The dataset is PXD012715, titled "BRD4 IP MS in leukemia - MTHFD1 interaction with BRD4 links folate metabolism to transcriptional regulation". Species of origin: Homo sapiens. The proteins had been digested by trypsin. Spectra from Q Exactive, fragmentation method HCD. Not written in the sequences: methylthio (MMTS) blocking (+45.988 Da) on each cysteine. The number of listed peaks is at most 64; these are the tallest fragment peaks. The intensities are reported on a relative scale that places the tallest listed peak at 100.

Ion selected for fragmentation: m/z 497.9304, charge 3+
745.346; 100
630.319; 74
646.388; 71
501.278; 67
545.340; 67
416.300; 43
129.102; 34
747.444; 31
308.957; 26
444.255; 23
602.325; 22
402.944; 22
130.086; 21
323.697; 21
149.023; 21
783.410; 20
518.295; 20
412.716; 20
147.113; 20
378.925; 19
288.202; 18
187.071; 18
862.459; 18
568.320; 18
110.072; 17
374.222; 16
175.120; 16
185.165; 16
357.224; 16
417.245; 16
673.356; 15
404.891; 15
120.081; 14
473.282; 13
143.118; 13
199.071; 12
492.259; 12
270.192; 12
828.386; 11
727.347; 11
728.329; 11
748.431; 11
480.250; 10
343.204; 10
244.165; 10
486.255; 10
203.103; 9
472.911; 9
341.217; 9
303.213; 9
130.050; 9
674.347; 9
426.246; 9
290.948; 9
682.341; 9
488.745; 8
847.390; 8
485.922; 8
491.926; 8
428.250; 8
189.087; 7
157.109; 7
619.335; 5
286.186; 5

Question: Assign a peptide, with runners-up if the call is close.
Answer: RLSSGEDTTELRK
Match probability: 0.99
Other candidates: none close

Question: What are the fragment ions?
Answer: 129.102 [y1-18]; 130.086 [y1-17]; 147.113 [y1]; 187.071 [int. GE]; 203.103 [int. TT]; 270.192 [b2]; 286.186 [y2-17]; 303.213 [y2]; 323.697 [y5(2+)]; 357.224 [b3]; 374.222 [y6(2+)]; 416.300 [y3]; 426.246 [b4-18]; 444.255 [b4]; 473.282 [a5]; 491.926 [prec-18(3+)]; 492.259 [prec-17(3+)]; 501.278 [b5]; 545.340 [y4]; 602.325 [a6]; 630.319 [b6]; 646.388 [y5]; 745.346 [b7]; 828.386 [b8-18]; 862.459 [y7]

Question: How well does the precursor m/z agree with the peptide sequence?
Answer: From the calculated m/z, 497.9302, an error of +0.3 ppm follows.

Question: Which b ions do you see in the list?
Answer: b2, b3, b4, b5, b6 and b7.